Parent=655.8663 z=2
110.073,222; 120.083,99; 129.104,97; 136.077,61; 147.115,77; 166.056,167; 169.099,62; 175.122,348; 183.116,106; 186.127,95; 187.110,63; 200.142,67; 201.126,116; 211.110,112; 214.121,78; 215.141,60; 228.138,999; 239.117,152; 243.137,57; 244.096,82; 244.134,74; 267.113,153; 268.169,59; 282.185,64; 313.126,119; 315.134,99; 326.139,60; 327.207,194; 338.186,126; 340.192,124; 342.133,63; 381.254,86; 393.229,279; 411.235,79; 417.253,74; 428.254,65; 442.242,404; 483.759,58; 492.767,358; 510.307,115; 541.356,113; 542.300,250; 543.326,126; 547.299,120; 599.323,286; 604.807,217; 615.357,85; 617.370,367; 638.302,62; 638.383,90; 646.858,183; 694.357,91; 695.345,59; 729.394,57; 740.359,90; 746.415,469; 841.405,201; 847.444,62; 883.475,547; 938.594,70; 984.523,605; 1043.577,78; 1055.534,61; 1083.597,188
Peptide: LNVTHESIIER
Match confidence: 0.99
PTMs: none; Monoisotopic mass: 1309.6990 Da; Precursor error: +14.5 ppm; Matched intensity: 67%; Bond coverage: 8 of 10; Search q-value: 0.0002
Explained peaks:
mz,ion
110.073,imm. H
175.122,y_1
183.116,internal VT-H2O
186.127,internal NV-CO
200.142,a_2
201.126,internal VT
211.110,b_2-NH3
214.121,internal NV
215.141,internal IE-CO
228.138,b_2
239.117,internal TH
243.137,internal IE
267.113,internal HE
327.207,b_3
338.186,internal VTH
417.253,y_3
428.254,b_4
442.242,y_7²⁺
483.759,y_8-H2O²⁺
492.767,y_8²⁺
542.300,y_9²⁺
599.323,y_10²⁺
617.370,y_5
646.858,precursor-H2O²⁺
694.357,b_6
729.394,y_6-NH3
746.415,y_6
883.475,y_7
984.523,y_8
1083.597,y_9

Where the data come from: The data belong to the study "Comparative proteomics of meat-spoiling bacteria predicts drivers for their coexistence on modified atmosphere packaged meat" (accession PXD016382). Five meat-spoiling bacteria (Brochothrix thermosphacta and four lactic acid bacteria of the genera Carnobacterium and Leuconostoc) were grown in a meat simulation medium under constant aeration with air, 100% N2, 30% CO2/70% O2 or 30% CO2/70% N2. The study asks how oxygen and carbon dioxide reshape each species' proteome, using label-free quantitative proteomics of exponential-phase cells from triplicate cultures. Proteolysis was carried out with trypsin. The fragmentation method was HCD, and the measurements were made on Q Exactive HF-X.